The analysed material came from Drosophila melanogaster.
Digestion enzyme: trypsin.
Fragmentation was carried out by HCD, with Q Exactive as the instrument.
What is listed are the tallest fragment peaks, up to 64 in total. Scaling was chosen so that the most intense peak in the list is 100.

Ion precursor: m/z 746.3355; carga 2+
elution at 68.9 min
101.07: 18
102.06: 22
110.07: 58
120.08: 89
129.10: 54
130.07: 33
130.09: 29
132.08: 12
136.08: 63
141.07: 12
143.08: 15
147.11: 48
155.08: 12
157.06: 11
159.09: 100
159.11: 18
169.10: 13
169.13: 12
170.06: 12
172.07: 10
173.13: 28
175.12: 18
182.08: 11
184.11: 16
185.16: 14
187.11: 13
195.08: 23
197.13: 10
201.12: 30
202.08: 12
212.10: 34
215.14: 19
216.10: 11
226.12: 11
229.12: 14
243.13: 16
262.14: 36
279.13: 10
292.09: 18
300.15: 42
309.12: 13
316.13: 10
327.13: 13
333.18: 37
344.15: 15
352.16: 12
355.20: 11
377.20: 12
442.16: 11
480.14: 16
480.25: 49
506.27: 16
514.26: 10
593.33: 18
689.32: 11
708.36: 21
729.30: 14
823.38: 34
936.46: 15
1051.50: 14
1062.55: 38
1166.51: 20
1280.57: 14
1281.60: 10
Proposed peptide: NPNDDLDDIFADK [confident, 99%]
Elemental formula: C63H94N16O26; Theoretical neutral mass: 1490.6525 Da; Precursor mass error: +2.6 ppm; Share of listed intensity explained: 42%; Backbone bonds with an ion: 12 of 12; Protein match: CWF19-like protein 2 homolog (CG9213, Q9VXT5); Protein's organism: Drosophila melanogaster; Measured neutral mass: 1490.656 Da
Peak annotations: 120.08 immonium F, 129.10 y1-H2O, 480.25 y4, 147.11 y1, 333.18 y3, 262.14 y2, 212.10 b2, 823.38 y7, 130.09 y1-NH3, 195.08 b2-NH3, 708.36 y6, 1166.51 y10, 593.33 y5, 184.11 a2, 344.15 internal-DDL, 936.46 y8, 1051.50 y9, 1280.57 y11, 309.12 b3-NH3, 327.13 internal-PND, 442.16 internal-PNDD, 689.32 y12++